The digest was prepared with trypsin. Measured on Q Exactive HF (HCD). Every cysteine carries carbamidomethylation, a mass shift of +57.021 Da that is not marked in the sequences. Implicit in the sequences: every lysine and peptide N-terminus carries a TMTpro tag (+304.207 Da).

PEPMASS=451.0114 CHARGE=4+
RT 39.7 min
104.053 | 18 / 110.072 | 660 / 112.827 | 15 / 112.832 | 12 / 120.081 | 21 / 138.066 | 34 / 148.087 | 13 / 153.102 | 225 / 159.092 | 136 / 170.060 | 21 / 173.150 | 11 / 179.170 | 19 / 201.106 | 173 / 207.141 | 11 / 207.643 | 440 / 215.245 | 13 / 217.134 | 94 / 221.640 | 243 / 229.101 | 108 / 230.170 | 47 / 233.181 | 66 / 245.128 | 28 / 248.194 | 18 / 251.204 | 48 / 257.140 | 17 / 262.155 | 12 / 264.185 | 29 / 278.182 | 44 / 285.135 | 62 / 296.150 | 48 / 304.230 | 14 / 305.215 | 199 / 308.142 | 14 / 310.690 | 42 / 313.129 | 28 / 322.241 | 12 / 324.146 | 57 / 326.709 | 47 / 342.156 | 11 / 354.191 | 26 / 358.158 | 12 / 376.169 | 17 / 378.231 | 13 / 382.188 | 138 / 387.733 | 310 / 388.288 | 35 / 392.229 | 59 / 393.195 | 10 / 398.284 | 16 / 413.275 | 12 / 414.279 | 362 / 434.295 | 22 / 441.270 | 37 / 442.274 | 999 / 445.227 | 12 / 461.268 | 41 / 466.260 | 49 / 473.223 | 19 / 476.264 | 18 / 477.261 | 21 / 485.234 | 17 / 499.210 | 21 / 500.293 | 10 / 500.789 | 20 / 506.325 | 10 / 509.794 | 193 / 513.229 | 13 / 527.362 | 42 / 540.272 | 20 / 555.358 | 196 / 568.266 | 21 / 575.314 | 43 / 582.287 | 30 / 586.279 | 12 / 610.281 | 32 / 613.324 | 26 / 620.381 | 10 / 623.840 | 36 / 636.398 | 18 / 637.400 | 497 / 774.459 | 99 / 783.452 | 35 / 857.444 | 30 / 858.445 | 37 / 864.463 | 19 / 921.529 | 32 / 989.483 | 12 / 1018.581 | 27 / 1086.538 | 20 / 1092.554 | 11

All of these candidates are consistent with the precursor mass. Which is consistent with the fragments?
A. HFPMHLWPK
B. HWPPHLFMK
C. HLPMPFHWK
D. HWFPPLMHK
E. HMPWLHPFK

C.

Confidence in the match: 0.99
Fragment ions:
637.40 → y2
774.46 → y3
387.73 → y3^2+
921.53 → y4
461.27 → y4^2+
1018.58 → y5
509.79 → y5^2+
575.31 → y6^2+
623.84 → y7^2+
442.27 → b1
221.64 → b1^2+
555.36 → b2
278.18 → b2^2+
326.71 → b3^2+
783.45 → b4
392.23 → b4^2+
434.30 → y1-NH3
310.69 → y2-NH3^2+
414.28 → a1
527.36 → a2
201.11 → int PM-CO
217.13 → int PF-CO
229.10 → int PM
245.13 → int PF
257.14 → int FH-CO
285.14 → int FH
296.15 → int HW-CO
324.15 → int HW
376.17 → int MPF
382.19 → int PFH
473.22 → int PMPF
513.23 → int MPFH
568.27 → int PFHW
610.28 → int PMPFH
104.05 → imm(M)
110.07 → imm(H)
120.08 → imm(F)
159.09 → imm(W)
305.22 → whole tag